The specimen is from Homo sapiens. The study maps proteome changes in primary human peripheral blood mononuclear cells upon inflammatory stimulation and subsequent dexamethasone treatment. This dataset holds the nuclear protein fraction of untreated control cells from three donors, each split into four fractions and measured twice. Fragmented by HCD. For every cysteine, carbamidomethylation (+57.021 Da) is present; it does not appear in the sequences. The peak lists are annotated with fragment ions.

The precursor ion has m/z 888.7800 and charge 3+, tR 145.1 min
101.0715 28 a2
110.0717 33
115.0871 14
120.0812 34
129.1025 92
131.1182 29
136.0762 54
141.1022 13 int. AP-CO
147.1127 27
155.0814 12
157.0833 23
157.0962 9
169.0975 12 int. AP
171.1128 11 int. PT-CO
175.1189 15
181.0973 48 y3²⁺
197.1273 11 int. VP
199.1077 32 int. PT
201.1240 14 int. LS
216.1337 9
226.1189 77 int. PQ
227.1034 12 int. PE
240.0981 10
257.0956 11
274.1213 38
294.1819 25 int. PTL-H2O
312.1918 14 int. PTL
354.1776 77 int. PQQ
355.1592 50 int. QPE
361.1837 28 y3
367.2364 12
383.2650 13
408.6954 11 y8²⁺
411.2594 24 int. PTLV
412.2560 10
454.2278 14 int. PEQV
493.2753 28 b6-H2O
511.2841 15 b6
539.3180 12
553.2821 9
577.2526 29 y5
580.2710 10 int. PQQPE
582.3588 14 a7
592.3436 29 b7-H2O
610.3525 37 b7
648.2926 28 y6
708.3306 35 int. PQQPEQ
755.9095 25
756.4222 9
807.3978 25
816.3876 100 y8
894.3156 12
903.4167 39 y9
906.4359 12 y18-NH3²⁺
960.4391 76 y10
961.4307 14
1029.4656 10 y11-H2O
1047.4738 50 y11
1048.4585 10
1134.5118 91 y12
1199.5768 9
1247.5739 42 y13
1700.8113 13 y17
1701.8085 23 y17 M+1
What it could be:
#1 GAAPTLVPQQPEQVLSSGSPAASEARD via the M+1 peak [very likely, 85%]
Modified residues: none
Chemical formula: C112H183N33O42
Monoisotopic mass: 2662.3198 Da
Matched intensity: 67%
Cleavages seen: 12 of 26
Protein match: Pro-interleukin-16 (IL16, Q14005)
Organism: Homo sapiens
Precursor neutral mass: 2663.318 Da (M+1 peak)